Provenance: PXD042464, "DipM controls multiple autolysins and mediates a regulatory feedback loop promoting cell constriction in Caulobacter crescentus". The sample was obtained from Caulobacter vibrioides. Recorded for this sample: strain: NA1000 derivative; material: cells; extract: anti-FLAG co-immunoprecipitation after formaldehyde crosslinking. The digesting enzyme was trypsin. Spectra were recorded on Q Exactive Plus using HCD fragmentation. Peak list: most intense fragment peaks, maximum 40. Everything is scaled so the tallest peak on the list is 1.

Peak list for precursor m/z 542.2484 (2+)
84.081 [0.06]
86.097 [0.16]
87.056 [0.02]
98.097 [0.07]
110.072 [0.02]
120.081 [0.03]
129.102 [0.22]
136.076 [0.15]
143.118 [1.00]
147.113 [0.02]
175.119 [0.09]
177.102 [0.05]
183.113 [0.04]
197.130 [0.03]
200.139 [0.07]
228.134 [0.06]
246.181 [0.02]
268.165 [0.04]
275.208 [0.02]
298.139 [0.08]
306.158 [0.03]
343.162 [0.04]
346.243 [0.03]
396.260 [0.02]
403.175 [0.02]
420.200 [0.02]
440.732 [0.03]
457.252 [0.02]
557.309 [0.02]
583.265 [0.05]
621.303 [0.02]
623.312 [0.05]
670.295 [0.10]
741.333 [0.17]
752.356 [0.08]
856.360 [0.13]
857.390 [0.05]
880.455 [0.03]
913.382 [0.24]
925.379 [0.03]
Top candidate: [+57.0215]-LGDASYNMR
Estimated confidence: 85%
Alternative assignments: none in contention
Formula: C44H70N14O16S | Monoisotopic mass: 1082.4815 Da | Precursor error: +0.7 ppm | Intensity explained: 69% | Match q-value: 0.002 | Protein: Soluble lytic murein transglycosylase SdpA (sdpA, A0A0H3C7P1) | Position in protein: 579-587 | Measured neutral mass: 1082.482 Da | Order taken from the database: none
Identified fragments: a1 at 143.118, y8 at 913.382, y6 at 741.333, imm L/I at 86.097, imm Y at 136.076, y7 at 856.360, y5 at 670.295, y1 at 175.119, a2 at 200.139, b2 at 228.134, y4 at 583.265, b3 at 343.162, y2 at 306.158, imm N at 87.056, y3-NH3 at 403.175, y3 at 420.200